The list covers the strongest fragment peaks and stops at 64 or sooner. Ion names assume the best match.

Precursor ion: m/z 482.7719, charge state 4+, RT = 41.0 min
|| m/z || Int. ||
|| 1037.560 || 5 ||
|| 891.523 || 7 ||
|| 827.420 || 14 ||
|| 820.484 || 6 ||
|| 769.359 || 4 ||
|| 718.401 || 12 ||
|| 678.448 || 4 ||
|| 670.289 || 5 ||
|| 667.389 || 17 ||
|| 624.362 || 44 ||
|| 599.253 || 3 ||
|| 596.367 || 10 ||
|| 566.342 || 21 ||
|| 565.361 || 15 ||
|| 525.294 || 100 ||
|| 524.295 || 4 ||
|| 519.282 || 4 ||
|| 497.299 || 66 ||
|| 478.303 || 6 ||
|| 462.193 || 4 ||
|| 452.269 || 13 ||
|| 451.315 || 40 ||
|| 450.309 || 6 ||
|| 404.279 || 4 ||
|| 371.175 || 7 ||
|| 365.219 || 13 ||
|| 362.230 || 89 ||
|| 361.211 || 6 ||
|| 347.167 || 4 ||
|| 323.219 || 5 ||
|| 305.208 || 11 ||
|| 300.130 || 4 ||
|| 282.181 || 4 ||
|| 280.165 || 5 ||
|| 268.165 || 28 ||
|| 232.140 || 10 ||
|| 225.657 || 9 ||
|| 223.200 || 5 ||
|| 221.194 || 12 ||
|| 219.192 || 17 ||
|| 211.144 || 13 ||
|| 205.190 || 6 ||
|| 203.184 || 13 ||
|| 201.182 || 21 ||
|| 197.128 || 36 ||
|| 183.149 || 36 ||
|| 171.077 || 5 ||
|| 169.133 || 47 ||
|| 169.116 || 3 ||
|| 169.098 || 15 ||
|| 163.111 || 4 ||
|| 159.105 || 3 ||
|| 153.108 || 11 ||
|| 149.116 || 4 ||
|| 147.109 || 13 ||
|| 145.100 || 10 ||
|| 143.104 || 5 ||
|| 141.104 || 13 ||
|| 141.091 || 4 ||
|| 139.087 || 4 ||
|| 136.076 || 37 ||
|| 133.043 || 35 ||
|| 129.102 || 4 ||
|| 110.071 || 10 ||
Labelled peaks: [(451.315, "y1"), (566.342, "y2"), (667.389, "y3"), (827.420, "y4"), (1037.560, "y6"), (519.282, "y6 2+"), (362.230, "b1"), (525.294, "b2"), (624.362, "b3"), (820.484, "b5"), (891.523, "b6"), (497.299, "a2"), (596.367, "a3"), (169.098, "int(AP)"), (169.133, "int(VP-CO)"), (183.149, "int(PI-CO)"), (197.128, "int(VP)"), (211.144, "int(PI)"), (268.165, "int(PVA)"), (282.181, "int(API)"), (365.219, "int(PVAP)"), (371.175, "int(PIC(cam))"), (478.303, "int(PVAPI)"), (133.043, "Imm-C(cam)"), (136.076, "Imm-Y"), (305.208, "tag ion")]
First choice: (itraq8)-GYVPVAPIC(cam)TDK(itraq8)
Assignment confidence: high, 99%
Alternative assignments: none close
Calculated mass: 1927.0698 Da
Precursor error: -5.9 ppm
Backbone bonds with an ion: 9 of 11
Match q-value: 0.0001
Source protein: Putative protein-lysine deacylase ABHD14B (ABHD14B, A0A452FQK4)
Protein positions: 130-141
Order not shown by the fragments: P4-V5, P7-I8
Another precursor seems to contribute: (itraq8)-FLIVAHDDGR (3+, m/z 482.94): y2 232.140, y3 347.167, y4 462.193, b2 565.361, y5 599.253, y6 670.289, b3 678.448, y7 769.359

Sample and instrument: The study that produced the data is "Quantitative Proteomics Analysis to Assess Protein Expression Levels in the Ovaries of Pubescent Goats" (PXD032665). Material from Capra hircus was analysed. Sample details: strain: Anhui white goat; material: ovary; itraq mix: prepubertal and pubertal ovaries. Digestion enzyme: trypsin. The spectra were recorded on Q Exactive HF.